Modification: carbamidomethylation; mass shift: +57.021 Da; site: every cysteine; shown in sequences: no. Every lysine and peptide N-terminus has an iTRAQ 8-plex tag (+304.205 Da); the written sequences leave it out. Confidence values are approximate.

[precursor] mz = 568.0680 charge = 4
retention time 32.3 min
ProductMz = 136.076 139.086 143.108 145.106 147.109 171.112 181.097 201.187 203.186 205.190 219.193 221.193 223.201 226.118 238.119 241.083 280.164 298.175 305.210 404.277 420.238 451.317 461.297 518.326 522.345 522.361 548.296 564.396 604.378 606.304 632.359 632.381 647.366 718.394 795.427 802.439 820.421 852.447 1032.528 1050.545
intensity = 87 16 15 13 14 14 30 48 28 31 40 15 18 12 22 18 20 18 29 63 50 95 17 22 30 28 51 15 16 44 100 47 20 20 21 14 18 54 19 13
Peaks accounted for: [(632.359, "b4+"), (451.317, "y1+"), (136.076, "immonium Y"), (404.277, "b1+"), (852.447, "b6+"), (305.210, "intact tag"), (522.361, "y2+"), (518.326, "b3+"), (795.427, "b5+"), (280.164, "int(PTV-H2O)"), (1032.528, "b8-H2O+"), (298.175, "int(PTV)"), (461.297, "b2+"), (1050.545, "b8+")]
Candidates, best first:
1. VGGNYGPTVLVQEEAK (near certain)
Molecular formula: C87[13C]14H165N25[15N]2O31 | Calculated monoisotopic mass: 2268.2575 Da | Precursor error: -6.4 ppm | Bonds covered: 9 of 15 | Species: Felis catus | Measured neutral mass: 2268.243 Da | Order taken from the database: P7-T8, V9-E14

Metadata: The sample is from Felis catus. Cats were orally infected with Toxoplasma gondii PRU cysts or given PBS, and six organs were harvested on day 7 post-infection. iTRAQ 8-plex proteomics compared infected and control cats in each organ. Conditions of this sample: time: 7 days post-infection. Digestion protease: trypsin. Measurements were performed with TripleTOF 5600 as the instrument.